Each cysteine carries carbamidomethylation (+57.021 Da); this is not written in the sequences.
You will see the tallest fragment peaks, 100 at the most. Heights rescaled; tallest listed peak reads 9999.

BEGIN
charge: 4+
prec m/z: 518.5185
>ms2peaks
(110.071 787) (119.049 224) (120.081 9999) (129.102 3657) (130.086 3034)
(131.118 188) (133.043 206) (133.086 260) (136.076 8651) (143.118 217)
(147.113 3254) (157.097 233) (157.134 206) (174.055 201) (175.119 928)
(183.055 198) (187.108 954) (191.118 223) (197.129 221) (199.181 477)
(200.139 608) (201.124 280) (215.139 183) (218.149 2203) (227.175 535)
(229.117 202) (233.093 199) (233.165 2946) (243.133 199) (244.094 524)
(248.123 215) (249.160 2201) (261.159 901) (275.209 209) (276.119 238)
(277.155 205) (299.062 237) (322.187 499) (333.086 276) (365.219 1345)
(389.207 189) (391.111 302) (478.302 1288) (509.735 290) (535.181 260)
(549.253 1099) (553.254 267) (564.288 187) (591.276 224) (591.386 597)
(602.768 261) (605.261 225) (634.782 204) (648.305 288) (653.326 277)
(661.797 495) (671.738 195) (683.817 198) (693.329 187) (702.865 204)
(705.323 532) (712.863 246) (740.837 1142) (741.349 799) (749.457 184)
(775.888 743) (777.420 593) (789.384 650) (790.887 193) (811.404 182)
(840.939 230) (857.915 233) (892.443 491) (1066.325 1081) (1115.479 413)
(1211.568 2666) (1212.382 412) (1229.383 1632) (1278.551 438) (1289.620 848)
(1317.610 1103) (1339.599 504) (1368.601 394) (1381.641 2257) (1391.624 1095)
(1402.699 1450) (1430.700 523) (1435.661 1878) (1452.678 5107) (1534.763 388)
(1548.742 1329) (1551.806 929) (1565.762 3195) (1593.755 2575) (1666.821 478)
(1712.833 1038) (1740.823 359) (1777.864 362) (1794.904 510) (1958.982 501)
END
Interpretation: no peptide assigned
Precursor neutral mass: 2070.045 Da

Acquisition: Species listed for the study: Spodoptera frugiperda and Trichoplusia ni. Sample details: strain: Sf21; material: cells; extract: tryptic peptides, high pH reversed-phase prefractionated; method: MaxQuant Andromeda peak list, HCD FTMS. Cleavage enzyme: trypsin. Multiply charged fragments may be listed at their singly charged m/z, since the data were charge-deconvoluted.